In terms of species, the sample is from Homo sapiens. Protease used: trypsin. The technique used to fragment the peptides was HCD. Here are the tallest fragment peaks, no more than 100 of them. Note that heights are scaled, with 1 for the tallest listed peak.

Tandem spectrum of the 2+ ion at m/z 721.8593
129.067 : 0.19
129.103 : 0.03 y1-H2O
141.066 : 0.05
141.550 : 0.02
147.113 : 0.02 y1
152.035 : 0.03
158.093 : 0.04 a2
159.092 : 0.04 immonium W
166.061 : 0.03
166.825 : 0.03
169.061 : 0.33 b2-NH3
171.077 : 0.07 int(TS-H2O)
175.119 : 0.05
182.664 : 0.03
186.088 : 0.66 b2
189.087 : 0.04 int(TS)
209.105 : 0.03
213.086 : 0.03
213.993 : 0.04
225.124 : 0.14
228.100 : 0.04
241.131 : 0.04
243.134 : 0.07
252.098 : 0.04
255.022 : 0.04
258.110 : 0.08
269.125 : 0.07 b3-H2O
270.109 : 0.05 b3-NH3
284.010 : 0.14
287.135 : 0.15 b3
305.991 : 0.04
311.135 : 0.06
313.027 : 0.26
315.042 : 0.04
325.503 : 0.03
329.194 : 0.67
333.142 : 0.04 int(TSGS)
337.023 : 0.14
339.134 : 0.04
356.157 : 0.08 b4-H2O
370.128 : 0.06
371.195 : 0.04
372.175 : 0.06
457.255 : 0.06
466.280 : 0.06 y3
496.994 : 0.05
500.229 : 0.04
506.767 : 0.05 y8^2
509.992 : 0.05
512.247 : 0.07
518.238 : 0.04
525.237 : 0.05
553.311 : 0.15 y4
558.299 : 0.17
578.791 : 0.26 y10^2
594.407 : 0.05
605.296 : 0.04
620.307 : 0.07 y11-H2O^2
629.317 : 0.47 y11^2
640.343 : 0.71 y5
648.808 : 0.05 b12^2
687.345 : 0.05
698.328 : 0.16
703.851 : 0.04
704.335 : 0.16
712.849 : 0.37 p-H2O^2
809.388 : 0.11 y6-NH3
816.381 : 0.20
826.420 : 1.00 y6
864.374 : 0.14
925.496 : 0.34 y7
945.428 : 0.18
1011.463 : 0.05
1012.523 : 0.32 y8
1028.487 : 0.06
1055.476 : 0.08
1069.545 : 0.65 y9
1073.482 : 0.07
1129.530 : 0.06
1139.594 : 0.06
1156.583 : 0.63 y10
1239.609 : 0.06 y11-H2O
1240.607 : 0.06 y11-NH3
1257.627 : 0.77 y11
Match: GQTSGSVWSSYRK, 99%
Modifications: none | Error: +6.3 ppm | Matched intensity: 63% | Bonds covered: 10 of 12 | Protein's organism: Homo sapiens | Observed mass: 1441.704 Da